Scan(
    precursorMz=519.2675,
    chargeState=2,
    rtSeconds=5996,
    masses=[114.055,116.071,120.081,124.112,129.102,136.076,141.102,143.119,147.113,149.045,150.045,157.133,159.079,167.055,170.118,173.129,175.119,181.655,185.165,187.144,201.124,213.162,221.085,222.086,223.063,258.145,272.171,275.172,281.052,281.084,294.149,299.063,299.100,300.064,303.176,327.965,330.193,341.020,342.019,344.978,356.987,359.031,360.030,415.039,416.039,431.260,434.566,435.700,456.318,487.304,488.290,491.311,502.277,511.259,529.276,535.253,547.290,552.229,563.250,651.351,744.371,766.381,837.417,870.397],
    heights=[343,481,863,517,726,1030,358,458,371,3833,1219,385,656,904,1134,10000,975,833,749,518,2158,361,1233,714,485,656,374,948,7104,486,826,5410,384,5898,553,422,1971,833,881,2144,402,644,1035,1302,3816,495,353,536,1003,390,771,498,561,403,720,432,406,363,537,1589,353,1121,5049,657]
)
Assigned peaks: 147.11 [y_1 +K]; 275.17 [y_2 +Q]; 431.26 [y_4 +GV]; 488.29 [y_5 +G]; 651.35 [y_6 +Y]; 766.38 [y_7 +D]; 837.42 [y_8 +A]; 201.12 [b_2 +SI]; 129.10 [y_1-H2O]; 258.15 [y_2-NH3]; 173.13 [a_2]; 136.08 [immonium Y]
ID: SIADYGGVQK (99%)
Theoretical neutral mass: 1036.5189 Da
Explained intensity: 30%
Source protein: NADH-quinone oxidoreductase subunit M (nuoM, P9WIW5)
Taxon: Mycobacterium tuberculosis
Order not fixed by the main ion series: S1-I2, G7-V8

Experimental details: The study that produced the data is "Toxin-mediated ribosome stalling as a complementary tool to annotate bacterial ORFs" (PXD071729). Sample: Mycobacterium tuberculosis H37Rv. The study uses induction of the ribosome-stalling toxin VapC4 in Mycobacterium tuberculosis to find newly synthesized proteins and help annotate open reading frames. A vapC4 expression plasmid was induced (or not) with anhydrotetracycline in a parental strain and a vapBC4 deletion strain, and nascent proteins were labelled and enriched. Proteolysis: trypsin. Measured on Orbitrap Eclipse.